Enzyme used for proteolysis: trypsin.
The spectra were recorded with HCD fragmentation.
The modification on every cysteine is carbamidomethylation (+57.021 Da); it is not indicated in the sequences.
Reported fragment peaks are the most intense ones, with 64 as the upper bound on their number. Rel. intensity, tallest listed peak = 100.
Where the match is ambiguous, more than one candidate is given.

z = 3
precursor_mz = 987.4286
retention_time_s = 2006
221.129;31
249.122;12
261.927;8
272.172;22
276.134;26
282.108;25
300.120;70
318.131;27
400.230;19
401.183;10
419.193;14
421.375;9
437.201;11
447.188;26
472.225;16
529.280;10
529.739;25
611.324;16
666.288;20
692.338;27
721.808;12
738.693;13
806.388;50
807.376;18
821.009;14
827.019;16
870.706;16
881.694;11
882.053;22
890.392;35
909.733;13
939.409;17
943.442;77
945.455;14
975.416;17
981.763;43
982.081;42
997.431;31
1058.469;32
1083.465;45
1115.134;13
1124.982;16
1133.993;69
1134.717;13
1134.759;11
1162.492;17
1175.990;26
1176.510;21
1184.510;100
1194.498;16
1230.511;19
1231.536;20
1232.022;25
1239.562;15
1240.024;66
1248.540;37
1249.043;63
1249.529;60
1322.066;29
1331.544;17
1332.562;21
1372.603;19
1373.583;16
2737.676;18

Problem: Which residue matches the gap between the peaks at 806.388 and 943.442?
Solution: Observed difference: 137.054. Matching residue: histidine (H). Residue mass: 137.059.

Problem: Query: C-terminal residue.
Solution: Arginine (R)

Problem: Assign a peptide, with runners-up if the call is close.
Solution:
#1 ESTFQTTGDVDRYETGDDHNYEQPR	99%

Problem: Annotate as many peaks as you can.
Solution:
272.172 → y(2)
276.134 → int(FQ)
300.120 → b(3)-H2O
318.131 → b(3)
400.230 → y(3)
447.188 → b(4)-H2O
472.225 → y(7)++
529.280 → y(4)
529.739 → y(8)++
666.288 → y(11)++
692.338 → y(5)
721.808 → y(12)-H2O++
806.388 → y(6)
890.392 → y(14)++
943.442 → y(7)
981.763 → p-NH3+++
997.431 → y(16)++
1058.469 → y(8)
1083.465 → y(18)++
1124.982 → y(19)-H2O++
1133.993 → y(19)++
1175.990 → y(20)-NH3++
1184.510 → y(20)++
1230.511 → y(10)
1240.024 → y(21)-NH3++
1248.540 → y(21)++
1249.043 → y(21)++ iso1
1322.066 → y(22)++
1372.603 → y(23)++

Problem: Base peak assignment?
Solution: At m/z 1184.510: y(20)++, corresponding to the last 20 residues (TTGDVDRYETGDDHNYEQPR), charge 2+.

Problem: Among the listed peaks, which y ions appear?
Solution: y2, y3, y4, y5, y6, y7, y8, y10, y11, y14, y16, y18, y19, y20, y21, y22 and y23.

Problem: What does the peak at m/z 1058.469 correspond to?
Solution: Ion y(8) is the peak at m/z 1058.469: the last 8 residues (DHNYEQPR), charge 1+.

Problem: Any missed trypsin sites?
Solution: The missed-cleavage count is 1, with no cut after R12.